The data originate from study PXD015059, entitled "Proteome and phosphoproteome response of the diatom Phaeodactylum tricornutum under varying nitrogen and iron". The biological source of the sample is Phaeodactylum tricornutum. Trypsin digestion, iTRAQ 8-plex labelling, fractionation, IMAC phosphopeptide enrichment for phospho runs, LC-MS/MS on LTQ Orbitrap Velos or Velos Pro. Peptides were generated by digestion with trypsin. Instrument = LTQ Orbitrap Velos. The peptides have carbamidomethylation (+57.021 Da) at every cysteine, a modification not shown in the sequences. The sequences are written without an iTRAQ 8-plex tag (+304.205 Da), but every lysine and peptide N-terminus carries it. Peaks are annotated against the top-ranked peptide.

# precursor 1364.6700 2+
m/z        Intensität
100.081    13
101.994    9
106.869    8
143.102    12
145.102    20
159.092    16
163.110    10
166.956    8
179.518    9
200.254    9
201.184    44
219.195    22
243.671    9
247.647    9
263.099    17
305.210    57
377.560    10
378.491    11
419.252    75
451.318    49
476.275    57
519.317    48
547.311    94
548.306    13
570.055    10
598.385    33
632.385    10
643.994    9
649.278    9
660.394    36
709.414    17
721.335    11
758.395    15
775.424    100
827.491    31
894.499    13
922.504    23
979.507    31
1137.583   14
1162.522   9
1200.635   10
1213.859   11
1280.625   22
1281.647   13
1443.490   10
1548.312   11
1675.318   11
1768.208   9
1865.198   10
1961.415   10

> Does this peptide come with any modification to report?
No, none.

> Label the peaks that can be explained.
y1 451.32, y2 598.39, y4 827.49, b1 419.25, b2 476.28, b3 547.31, b4 660.39, b5 775.42, b6 922.50, b7 979.51, b9 1280.63, y3-NH3 709.41, b5-NH3 758.40, a3 519.32, a6 894.50, W immonium 159.09, whole tag 305.21

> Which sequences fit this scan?
NGAIDFGWDTFDEETQFK
Estimated probability: 99%

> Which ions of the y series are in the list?
y1, y2 and y4.